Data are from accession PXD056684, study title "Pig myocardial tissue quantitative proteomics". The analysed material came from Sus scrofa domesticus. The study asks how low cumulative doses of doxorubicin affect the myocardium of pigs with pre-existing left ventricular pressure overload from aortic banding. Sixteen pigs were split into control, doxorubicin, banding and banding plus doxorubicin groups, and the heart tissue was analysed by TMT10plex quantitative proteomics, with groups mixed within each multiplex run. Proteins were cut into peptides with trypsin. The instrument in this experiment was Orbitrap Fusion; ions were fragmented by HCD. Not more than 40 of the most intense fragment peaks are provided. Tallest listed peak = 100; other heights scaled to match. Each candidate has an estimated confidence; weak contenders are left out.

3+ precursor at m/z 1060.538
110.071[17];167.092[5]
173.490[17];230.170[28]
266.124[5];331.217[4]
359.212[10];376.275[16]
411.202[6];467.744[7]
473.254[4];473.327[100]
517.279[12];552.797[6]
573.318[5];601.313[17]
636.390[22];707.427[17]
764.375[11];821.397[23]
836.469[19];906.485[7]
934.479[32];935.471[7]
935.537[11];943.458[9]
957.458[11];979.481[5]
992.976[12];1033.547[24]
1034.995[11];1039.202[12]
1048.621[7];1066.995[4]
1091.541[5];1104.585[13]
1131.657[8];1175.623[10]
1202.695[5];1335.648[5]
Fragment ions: {"y1+": 376.275, "y2+": 473.327, "y3+": 636.390, "y4+": 707.427, "y5+": 836.469, "y6+": 935.537, "y7+": 1048.621, "b1+": 359.212, "b3+": 473.254, "b4+": 601.313, "b5+": 764.375, "b6+": 821.397, "b7+": 934.479, "b8+": 1033.547, "b9+": 1104.585, "b10+": 1175.623, "b11+": 1335.648, "b18++": 957.458, "b19++": 992.976, "y8-CH4SO+": 1131.657, "y9-CH4SO+": 1202.695, "a1+": 331.217, "a4+": 573.318, "a7+": 906.485, "precursor-CH4SO+++": 1039.202, "int. GHA": 266.124, "imm. H": 110.071, "tag ion": 230.170}
First choice: (+229.16)-EGGQYGLVAAC(+57.02)AAGGQGHAM(+15.99)IVEAYPK(+229.16) (prob. 99%)
PTMs: a TMT 6/10/11-plex tag on the N-terminus, carbamidomethylation on C11, oxidation on M20 and a TMT 6/10/11-plex tag on K27
Share of listed intensity explained: 83%
Precursor neutral mass: 3178.592 Da
Order not shown by the fragments: A12-H18